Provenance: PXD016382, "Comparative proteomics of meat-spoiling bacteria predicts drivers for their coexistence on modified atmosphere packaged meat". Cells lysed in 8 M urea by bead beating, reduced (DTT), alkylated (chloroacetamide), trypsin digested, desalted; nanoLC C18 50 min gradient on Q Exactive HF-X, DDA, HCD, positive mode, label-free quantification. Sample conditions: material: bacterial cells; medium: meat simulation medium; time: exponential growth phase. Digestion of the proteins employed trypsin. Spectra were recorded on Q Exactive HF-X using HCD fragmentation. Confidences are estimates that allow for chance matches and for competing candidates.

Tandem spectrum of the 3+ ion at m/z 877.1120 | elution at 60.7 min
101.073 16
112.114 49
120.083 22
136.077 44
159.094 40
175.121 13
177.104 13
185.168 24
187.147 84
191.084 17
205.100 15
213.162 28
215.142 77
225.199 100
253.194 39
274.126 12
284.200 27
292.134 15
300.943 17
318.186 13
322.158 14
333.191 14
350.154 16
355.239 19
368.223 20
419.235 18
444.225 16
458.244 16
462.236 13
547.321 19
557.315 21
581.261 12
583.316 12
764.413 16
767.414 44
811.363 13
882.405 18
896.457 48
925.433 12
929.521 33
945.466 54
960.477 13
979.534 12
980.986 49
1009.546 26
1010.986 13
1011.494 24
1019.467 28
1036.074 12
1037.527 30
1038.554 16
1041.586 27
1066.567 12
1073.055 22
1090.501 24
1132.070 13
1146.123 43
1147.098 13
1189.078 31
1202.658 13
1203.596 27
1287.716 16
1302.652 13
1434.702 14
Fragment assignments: imm Q = 101.07, a1 = 112.11, imm Y = 136.08, imm W = 159.09, y1 = 175.12, a2 = 225.20, b2 = 253.19, y3 = 333.19, b3 = 368.22, y5 = 547.32, b5 = 583.32, y7 = 767.41, y8 = 896.46, b17++ = 960.48, y9 = 1009.55, y21++ = 1189.08, b13 = 1434.70
Assignment: (+26.02)-IIDSQLSEHQAEGWLEGYTLTGR
Probability: 80%
Other contenders: anything else (prob. 20%)
Measured neutral mass: 2628.314 Da